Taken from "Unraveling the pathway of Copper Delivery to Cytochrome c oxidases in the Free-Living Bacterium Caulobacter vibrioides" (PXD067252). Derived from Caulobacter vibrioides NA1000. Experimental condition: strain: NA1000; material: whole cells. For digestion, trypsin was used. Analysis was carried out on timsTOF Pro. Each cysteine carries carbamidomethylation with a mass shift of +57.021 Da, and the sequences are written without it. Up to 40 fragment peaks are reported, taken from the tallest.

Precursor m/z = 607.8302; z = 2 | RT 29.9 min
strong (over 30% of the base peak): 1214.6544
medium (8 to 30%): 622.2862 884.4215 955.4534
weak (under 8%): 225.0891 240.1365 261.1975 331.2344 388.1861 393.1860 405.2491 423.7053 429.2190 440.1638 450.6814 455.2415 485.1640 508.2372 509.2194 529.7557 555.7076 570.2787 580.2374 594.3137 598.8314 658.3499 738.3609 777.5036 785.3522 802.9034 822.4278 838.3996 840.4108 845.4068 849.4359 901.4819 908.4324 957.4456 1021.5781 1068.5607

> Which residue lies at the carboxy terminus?
Lysine [K].

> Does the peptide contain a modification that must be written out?
No modification to report.

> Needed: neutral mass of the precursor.
Using (m/z − 1.00728) × 2, the mass is 1213.646 Da.

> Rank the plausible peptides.
HGGEGALYVALK
Certainty: 0.99

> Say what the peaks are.
  1214.6544 parent
  884.4215 b9
  622.2862 b7
  955.4534 b10
  331.2344 y3
  393.1860 b8(2+)
  785.3522 b8
  509.2194 b6
  598.8314 parent-18(2+)
  1068.5607 b11

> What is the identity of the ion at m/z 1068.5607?
m/z 1068.5607 corresponds to b11, i.e. the first 11 residues (HGGEGALYVAL), charge 1+.